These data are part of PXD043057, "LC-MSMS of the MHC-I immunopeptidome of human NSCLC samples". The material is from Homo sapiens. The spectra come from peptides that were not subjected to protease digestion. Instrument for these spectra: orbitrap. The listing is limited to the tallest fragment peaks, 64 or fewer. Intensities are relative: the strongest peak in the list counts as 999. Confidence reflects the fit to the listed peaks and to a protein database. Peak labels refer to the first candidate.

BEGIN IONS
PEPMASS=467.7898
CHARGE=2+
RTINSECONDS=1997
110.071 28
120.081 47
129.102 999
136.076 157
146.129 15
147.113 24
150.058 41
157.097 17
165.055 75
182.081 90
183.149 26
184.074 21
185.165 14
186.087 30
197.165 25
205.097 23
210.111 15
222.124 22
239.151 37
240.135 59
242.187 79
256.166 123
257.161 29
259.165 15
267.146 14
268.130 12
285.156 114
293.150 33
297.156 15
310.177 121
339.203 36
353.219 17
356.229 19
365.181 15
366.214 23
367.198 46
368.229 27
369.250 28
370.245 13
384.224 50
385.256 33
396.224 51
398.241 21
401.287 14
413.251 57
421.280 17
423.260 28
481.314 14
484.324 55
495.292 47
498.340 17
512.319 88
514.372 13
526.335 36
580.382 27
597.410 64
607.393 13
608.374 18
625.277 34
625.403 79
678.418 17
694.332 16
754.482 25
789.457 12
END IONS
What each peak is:
182.081,y1 +Y
310.177,y2 +K
423.260,y3 +L
678.418,y6 +GVV
257.161,b2 +KQ
413.251,b4 +GV
512.319,b5 +V
625.403,b6 +L
293.150,y2-NH3
789.457,y7-NH3
239.151,b2-H2O
240.135,b2-NH3
297.156,b3-NH3
396.224,b4-NH3
495.292,b5-NH3
607.393,b6-H2O
608.374,b6-NH3
385.256,a4
484.324,a5
597.410,a6
256.166,internal GVV
285.156,internal QGV
369.250,internal GVVL
384.224,internal QGVV
136.076,Y immonium
Potential peptides:
1. KQGVVLKY (0.99)
Formula: C44H75N11O11 | Calculated mass: 933.5648 Da | Error: +0.3 ppm | Explained intensity: 42% | Cleavages seen: 5 of 7 | Protein: Interferon-induced, double-stranded RNA-activated protein kinase (EIF2AK2, P19525) | Location: 20-27 | Species: Homo sapiens | Order not shown by the fragments: K1-Q2, G3-V4